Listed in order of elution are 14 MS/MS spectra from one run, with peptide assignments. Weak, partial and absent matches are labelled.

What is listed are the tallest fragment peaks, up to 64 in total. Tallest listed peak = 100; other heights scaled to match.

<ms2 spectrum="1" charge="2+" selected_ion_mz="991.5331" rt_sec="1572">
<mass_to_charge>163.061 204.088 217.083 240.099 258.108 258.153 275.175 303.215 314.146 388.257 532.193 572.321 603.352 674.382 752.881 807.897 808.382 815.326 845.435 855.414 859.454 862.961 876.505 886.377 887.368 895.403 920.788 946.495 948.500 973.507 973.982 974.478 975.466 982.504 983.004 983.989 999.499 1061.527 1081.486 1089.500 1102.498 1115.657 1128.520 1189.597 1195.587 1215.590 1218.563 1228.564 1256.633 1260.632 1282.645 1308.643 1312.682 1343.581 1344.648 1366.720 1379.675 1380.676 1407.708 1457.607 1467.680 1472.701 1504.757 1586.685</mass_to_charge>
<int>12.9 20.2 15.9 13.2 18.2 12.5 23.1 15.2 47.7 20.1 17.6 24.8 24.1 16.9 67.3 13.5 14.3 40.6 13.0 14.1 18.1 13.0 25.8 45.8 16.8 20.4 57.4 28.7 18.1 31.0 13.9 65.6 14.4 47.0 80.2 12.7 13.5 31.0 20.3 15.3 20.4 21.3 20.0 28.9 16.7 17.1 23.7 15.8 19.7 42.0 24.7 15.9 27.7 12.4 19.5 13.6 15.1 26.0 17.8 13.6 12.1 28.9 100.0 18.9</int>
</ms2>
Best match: EQLSSANHSLQLASQIQK (90%)
Chemical formula: C83H140N26O30
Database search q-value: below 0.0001
Peaks accounted for: y2 = 275.175, y3 = 388.257, y5 = 603.352, y6 = 674.382, y10 = 1115.657, y12 = 1366.720, y16(2+) = 862.961, b2 = 258.108, b11 = 1195.587, b12 = 1308.643, b13 = 1379.675, b2-18 = 240.099, b16-18(2+) = 845.435, p-18(2+) = 982.504, p-17(2+) = 983.004

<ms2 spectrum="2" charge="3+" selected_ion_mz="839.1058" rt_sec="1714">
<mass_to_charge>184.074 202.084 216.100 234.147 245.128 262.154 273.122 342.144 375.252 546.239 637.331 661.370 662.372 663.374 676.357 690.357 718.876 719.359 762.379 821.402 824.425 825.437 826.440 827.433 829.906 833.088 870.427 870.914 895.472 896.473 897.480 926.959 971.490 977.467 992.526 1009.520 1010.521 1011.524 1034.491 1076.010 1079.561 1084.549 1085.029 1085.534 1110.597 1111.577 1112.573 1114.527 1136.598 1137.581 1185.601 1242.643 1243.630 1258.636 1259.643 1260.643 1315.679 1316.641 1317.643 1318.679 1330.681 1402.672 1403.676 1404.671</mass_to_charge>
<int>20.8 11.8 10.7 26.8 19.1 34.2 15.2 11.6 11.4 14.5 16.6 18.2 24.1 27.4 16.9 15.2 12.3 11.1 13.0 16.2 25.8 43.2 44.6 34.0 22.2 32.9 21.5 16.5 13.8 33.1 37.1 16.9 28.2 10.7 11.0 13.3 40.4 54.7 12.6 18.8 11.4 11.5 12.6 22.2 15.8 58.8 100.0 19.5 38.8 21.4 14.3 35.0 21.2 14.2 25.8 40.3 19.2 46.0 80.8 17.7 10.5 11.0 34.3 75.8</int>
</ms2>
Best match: RLEWVASISSGGSTYYPDSVKGR (60%)
Peaks accounted for: y6 = 661.370, y9 = 1084.549, y10 = 1185.601, b12 = 1243.630, b13 = 1330.681, y21-18(2+) = 1114.527, b7-17 = 825.437, b10-18 = 1111.577, b10-17 = 1112.573, b16-18(2+) = 870.427, b16-17(2+) = 870.914, p-18(3+) = 833.088, internal SGG-18 = 184.074, internal SGG = 202.084, b7-17 isotope = 826.440

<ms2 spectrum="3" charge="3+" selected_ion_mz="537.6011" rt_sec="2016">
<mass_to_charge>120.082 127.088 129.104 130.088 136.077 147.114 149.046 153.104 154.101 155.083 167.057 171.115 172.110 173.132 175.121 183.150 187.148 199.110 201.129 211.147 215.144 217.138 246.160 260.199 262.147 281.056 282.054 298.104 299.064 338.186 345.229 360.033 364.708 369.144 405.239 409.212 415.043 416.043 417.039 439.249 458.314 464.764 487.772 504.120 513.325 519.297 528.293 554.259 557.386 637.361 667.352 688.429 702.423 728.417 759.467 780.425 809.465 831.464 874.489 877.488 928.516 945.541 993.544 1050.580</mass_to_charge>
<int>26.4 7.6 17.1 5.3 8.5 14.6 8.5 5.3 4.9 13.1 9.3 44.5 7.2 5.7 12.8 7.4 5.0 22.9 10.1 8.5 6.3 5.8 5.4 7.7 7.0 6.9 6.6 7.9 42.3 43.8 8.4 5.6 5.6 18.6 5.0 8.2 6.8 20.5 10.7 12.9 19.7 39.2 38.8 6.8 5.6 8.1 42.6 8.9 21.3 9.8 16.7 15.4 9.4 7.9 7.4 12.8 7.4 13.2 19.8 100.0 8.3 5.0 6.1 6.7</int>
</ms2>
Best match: GSMGPMGPSPDLSHIK (90%)
Chemical formula: C68H111N19O22S2
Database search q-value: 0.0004
Peaks accounted for: y1 = 147.114, y2 = 260.199, y7 = 809.465, y9 = 993.544, y1-18 = 129.104, y1-17 = 130.088

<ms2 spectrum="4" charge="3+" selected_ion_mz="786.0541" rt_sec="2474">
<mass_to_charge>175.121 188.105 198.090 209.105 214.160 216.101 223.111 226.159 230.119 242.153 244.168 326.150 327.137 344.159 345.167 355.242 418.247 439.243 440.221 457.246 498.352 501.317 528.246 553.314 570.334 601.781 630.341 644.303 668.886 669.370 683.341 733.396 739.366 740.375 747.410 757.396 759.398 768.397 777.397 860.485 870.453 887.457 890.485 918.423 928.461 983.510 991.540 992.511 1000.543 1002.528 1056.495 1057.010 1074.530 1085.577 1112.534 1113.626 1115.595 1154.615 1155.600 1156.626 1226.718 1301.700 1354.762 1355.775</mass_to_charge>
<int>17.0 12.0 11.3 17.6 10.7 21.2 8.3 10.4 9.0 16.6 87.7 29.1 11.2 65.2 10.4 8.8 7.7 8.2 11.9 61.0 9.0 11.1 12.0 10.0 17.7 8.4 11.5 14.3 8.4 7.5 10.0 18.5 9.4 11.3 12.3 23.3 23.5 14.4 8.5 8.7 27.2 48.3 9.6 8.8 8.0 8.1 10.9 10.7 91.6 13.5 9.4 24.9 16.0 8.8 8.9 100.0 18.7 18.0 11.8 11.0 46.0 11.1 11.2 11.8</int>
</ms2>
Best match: HAHENDITHFYMLTIDKDR (90%)
Chemical formula: C103H154N30O32S
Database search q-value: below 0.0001
Peaks accounted for: y1 = 175.121, y3 = 418.247, y6 = 747.410, y8 = 991.540, y9 = 1154.615, y17(2+) = 1074.530, b2 = 209.105, b8 = 918.423, b9(2+) = 528.246, b10(2+) = 601.781
Probable second peptide in the scan: NTQIIIQEESGIPK [z=2] - b2 = 216.101, y2 = 244.168, b3 = 344.159, b4 = 457.246, b5 = 570.334, y7 = 759.398, y8 = 887.457, y9 = 1000.543, y10 = 1113.626, y11 = 1226.718

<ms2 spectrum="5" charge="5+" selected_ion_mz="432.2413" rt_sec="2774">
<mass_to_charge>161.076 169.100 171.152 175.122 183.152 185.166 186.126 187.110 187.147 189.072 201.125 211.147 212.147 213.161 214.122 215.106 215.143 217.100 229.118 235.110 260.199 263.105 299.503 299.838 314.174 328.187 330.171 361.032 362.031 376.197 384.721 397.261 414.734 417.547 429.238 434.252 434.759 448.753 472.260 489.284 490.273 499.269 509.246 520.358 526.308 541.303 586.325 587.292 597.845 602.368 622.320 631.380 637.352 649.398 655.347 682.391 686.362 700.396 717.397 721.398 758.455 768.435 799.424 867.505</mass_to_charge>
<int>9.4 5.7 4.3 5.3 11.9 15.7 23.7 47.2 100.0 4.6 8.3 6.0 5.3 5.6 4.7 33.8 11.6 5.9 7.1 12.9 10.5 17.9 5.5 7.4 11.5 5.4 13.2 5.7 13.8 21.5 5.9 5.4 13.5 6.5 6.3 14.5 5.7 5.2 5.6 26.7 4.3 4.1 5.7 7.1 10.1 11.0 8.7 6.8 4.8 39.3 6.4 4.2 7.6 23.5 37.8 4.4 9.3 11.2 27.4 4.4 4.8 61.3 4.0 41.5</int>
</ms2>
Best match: LSTALAATTHPGPQQPPVGASR (50%)
Peaks accounted for: y1 = 175.122, y5 = 489.284, y6 = 586.325, b2 = 201.125, y5-17 = 472.260, y13-18(2+) = 655.347

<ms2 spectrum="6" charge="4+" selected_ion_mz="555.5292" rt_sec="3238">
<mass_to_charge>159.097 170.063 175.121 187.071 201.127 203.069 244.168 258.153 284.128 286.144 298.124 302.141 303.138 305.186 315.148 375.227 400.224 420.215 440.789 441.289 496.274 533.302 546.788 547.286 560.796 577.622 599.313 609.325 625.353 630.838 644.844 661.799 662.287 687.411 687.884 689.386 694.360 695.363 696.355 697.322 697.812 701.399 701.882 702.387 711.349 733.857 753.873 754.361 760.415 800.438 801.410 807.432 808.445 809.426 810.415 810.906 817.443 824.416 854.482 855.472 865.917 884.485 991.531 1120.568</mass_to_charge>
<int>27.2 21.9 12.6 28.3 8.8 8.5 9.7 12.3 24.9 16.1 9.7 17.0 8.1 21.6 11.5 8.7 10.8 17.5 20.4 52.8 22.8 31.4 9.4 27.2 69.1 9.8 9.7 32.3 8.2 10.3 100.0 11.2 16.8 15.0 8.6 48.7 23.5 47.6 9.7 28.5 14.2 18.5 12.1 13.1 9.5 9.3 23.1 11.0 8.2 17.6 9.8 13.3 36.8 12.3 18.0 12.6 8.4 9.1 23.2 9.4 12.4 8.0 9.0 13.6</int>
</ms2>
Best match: GEVWQLLAGC[Carbamidomethyl]HNNDHLVEK (90%)
Chemical formula: C96H147N29O30S
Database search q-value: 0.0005
Peaks accounted for: y3 = 375.227, y11(2+) = 661.799, y12(2+) = 697.322, y13(2+) = 753.873, y14(2+) = 810.415, b2 = 187.071, b3 = 286.144, y14-18(2+) = 801.410, y15-17(2+) = 865.917, b6-18 = 695.363, b6-17 = 696.355, b7-18 = 808.445, b7-17 = 809.426
Probable second peptide in the scan: RLEAELAAHEPAIQGVLDTGK [z=4] - y3 = 305.186, y4 = 420.215, y5 = 533.302, y7 = 689.386, y8 = 817.443, b8 = 854.482

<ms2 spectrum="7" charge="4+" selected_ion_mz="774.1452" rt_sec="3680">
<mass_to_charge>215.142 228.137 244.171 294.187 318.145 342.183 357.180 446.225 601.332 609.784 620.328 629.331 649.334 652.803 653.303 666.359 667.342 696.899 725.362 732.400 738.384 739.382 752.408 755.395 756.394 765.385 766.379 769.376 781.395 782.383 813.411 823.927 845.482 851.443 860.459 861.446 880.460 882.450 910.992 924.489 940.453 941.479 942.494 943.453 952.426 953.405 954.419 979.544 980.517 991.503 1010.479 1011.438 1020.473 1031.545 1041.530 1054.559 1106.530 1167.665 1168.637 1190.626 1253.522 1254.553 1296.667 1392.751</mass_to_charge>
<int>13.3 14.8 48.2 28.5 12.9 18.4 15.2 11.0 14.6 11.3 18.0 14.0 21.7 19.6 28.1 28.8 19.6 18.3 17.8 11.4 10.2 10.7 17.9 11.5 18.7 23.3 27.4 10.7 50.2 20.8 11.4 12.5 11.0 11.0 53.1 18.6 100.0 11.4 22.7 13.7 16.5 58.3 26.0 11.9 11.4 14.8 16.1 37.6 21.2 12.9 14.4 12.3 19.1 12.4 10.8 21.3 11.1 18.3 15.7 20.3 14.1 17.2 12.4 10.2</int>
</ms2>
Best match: TFGHLSLGQIC[Carbamidomethyl]C[Carbamidomethyl]PDDPQPAKDQLATVPK (90%)
Chemical formula: C134H213N37O43S2
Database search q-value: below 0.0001
Peaks accounted for: y11 = 1167.665, y13 = 1392.751, y13(2+) = 696.899, y16(2+) = 860.459, y17(2+) = 940.453, y18(2+) = 1020.473, b7 = 756.394, b8 = 813.411, b9 = 941.479, b10 = 1054.559, y16-18(2+) = 851.443, b7-18 = 738.384

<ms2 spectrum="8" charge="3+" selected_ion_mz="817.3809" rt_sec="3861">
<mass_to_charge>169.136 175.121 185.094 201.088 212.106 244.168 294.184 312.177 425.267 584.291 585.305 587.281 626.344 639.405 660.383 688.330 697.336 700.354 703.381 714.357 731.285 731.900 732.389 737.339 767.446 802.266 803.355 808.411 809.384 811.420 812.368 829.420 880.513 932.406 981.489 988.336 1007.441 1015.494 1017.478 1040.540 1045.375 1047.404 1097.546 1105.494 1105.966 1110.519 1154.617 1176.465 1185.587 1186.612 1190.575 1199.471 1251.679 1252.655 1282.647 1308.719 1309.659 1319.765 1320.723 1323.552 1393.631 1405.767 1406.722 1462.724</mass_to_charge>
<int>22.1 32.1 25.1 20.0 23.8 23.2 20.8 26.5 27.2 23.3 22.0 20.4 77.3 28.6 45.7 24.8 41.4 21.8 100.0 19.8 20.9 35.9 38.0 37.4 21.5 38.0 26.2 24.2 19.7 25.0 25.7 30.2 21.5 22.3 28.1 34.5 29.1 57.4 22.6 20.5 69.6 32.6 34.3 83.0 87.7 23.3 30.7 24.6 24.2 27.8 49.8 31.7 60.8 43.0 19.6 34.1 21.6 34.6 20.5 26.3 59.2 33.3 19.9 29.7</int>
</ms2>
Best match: HGC[Carbamidomethyl]DATC[Carbamidomethyl]WGPGPGGC[Carbamidomethyl]LQTLLHR (90%)
Chemical formula: C102H156N34O31S3
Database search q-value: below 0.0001
Peaks accounted for: y1 = 175.121, y2 = 312.177, y3 = 425.267, y5 = 639.405, y6 = 767.446, y10 = 1154.617, y11 = 1251.679, y11(2+) = 626.344, y12 = 1308.719, y13 = 1405.767, y13(2+) = 703.381, y14(2+) = 731.900, b7 = 802.266, b8 = 988.336, b9 = 1045.375, b11 = 1199.471, internal GPG = 212.106

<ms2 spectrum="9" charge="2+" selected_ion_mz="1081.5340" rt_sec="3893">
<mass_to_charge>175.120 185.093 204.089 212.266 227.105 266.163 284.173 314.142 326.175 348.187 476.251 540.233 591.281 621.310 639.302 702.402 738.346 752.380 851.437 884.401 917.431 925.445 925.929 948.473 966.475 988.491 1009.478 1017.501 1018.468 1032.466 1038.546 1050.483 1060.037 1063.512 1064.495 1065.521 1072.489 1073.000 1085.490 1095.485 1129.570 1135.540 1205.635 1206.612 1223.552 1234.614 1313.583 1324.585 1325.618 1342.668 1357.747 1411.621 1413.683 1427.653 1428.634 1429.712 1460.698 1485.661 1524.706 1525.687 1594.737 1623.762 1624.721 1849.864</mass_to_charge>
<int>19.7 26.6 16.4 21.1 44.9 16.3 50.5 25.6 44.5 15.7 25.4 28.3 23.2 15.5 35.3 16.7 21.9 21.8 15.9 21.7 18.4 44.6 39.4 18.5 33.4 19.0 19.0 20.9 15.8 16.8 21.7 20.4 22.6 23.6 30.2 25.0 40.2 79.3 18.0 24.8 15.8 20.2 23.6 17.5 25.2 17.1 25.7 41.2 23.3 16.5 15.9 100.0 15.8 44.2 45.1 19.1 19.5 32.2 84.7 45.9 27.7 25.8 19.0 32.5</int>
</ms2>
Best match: VSGGVDMSSHQEVFASLFHK (90%)
Chemical formula: C95H144N26O30S
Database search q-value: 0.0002
Peaks accounted for: y2 = 284.173, y6 = 702.402, y10 = 1205.635, y11 = 1342.668, y12 = 1429.712, b11 = 1085.490, b13 = 1313.583, y2-18 = 266.163, p-17(2+) = 1073.000

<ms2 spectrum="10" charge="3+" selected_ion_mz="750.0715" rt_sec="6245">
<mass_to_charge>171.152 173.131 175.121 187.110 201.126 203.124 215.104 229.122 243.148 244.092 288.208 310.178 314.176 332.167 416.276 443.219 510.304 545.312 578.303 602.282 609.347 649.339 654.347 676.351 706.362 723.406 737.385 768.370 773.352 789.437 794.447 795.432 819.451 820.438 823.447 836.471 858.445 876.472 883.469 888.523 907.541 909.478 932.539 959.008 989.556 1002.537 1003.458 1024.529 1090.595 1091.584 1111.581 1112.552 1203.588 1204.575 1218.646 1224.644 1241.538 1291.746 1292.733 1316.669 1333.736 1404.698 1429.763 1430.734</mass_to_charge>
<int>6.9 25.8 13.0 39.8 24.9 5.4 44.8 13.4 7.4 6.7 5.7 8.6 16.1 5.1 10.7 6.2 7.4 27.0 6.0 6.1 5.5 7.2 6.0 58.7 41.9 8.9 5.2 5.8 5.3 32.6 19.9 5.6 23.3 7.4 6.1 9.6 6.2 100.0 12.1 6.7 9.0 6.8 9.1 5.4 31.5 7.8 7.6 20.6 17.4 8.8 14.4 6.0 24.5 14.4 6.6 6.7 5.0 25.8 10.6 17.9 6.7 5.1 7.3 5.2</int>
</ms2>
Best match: TVMVGDRLDTDILLGATC[Carbamidomethyl]GLK (99%)
Chemical formula: C95H166N26O32S2
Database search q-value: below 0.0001
Peaks accounted for: y5 = 578.303, y6 = 649.339, y7 = 706.362, y8 = 819.451, y9 = 932.539, y15(2+) = 823.447, y17(2+) = 909.478, y18(2+) = 959.008, y19(2+) = 1024.529, b2 = 201.126, b3 = 332.167, b11 = 1203.588, b11(2+) = 602.282, b12 = 1316.669, b13 = 1429.763, a2 = 173.131
Probable second peptide in the scan: DVVENGETADQTLSLMEQLR [z=3] - y1 = 175.121, b2 = 215.104, y2 = 288.208, b3 = 314.176, b4 = 443.219, y4 = 545.312, y5 = 676.351, y6 = 789.437, y7 = 876.472, y8 = 989.556

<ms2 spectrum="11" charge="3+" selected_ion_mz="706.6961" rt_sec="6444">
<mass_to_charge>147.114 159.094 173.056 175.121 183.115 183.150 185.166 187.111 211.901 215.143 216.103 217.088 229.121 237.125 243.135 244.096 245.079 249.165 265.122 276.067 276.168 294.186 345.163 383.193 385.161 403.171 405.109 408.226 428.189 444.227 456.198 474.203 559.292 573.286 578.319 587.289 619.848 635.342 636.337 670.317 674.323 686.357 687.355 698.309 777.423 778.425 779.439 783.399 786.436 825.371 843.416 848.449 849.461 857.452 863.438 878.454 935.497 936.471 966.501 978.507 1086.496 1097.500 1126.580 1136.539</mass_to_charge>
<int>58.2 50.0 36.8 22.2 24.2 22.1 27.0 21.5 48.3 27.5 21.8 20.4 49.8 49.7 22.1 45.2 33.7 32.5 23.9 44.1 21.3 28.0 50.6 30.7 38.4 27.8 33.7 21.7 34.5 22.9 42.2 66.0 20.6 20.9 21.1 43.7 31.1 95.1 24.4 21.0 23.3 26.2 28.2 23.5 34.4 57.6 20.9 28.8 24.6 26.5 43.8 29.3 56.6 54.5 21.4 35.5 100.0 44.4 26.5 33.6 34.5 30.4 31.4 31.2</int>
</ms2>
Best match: TYYIELWDVGGSVGSASSVK (90%)
Chemical formula: C96H144N22O32
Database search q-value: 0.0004
Peaks accounted for: y1 = 147.114, y6 = 578.319, y7 = 635.342, y10 = 878.454, y11 = 935.497, b2 = 265.122, b3 = 428.189, b5 = 670.317, b6 = 783.399, a2 = 237.125, immonium W = 159.094

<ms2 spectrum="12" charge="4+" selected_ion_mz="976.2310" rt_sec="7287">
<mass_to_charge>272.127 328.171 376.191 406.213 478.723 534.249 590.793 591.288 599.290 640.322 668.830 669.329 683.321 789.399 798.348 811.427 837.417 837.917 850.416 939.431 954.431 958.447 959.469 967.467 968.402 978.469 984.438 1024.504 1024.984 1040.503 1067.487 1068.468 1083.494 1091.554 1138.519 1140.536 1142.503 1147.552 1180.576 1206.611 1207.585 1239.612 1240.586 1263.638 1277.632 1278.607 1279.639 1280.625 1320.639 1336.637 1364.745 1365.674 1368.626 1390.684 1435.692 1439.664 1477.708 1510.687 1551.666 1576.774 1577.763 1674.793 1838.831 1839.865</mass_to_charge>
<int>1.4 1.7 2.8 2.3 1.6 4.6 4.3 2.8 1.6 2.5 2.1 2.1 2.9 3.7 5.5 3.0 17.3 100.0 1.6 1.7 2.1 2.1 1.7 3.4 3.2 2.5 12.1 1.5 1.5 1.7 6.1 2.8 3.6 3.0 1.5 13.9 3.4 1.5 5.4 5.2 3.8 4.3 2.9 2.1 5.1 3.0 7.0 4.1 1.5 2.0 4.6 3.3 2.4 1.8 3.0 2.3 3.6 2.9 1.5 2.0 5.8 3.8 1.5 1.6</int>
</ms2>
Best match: IQAEHSESGQLVGVDLNTGEPMVAAEVGVWDNYC[Carbamidomethyl]VK (90%)
Chemical formula: C168H261N45O58S2
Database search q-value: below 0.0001
Peaks accounted for: y3 = 406.213, y5 = 683.321, y6 = 798.348, y7 = 984.438, y8 = 1083.494, y9 = 1140.536, y11 = 1368.626, y12 = 1439.664, y13 = 1510.687, b9 = 939.431, b10 = 1067.487, b10(2+) = 534.249, b11 = 1180.576, b11(2+) = 590.793, b12 = 1279.639, b12(2+) = 640.322, b13 = 1336.637, b13(2+) = 668.830, b14 = 1435.692, b19-18(2+) = 959.469, b22-17(2+) = 1138.519, internal GVD = 272.127, internal PMV = 328.171, internal PMVAAE = 599.290, b13(2+) isotope = 669.329

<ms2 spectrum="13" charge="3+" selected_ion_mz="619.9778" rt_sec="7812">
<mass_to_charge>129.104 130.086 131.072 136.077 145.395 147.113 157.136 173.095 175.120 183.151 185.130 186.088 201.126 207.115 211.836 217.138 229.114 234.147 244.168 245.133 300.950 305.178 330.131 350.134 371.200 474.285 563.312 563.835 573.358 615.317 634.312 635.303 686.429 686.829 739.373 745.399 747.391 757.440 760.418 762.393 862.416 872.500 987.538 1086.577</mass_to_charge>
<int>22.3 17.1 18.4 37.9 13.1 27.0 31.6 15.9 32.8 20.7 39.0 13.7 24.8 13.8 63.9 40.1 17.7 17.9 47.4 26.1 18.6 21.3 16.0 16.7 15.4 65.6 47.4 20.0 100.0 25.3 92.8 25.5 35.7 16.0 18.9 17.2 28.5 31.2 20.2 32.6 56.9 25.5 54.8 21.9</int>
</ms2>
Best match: MLLEQFSFDIAEEASK (99%)
Chemical formula: C83H128N18O28S
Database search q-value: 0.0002
Peaks accounted for: y1 = 147.113, y2 = 234.147, y3 = 305.178, y6 = 634.312, y7 = 747.391, y8 = 862.416, b2 = 245.133, b5 = 615.317, b6 = 762.393, y1-18 = 129.104, y1-17 = 130.086, a2 = 217.138, internal AEE = 330.131, internal SFD = 350.134

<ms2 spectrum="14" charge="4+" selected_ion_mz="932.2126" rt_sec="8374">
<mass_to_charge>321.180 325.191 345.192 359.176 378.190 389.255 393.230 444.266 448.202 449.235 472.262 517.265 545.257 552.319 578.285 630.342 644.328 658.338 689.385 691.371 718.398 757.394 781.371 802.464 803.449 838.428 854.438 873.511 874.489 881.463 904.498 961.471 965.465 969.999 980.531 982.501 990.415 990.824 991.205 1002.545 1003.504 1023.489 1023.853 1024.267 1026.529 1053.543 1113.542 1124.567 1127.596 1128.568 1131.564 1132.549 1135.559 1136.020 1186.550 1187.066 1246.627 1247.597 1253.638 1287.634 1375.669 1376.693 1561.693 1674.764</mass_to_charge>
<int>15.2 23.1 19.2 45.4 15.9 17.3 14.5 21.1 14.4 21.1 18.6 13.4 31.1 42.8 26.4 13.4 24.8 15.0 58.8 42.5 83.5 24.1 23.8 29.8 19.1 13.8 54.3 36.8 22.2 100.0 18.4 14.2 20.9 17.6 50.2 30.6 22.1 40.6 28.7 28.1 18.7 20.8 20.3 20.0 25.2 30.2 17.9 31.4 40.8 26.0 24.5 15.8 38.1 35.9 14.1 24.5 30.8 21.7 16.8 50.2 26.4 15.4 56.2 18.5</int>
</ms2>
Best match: VMFAYEQC[Carbamidomethyl]LLVLGHHPDIWYEAAQYLEQSSK (90%)
Chemical formula: C171H249N41O49S2
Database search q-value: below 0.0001
Peaks accounted for: y3 = 321.180, y4 = 449.235, y5 = 578.285, y6 = 691.371, y7 = 854.438, y8 = 982.501, y9 = 1053.543, y10 = 1124.567, y11 = 1253.638, b3 = 378.190, y8-17 = 965.465
Probable second peptide in the scan: IPNFWVTTFVNHPQVSALLGEEDEEALHYLTR [z=4] - b3 = 325.191, y3 = 389.255, b4 = 472.262, y4 = 552.319, b5 = 658.338, y5 = 689.385, y6 = 802.464, y8 = 1002.545, y10 = 1246.627, y11 = 1375.669

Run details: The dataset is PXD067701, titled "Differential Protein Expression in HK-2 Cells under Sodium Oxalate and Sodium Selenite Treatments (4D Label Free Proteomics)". Sampled organism(s): Homo sapiens. Recorded for this sample: strain: HK-2; material: cells. enzyme=trypsin. MS instrument: Q Exactive | fragmentation: HCD.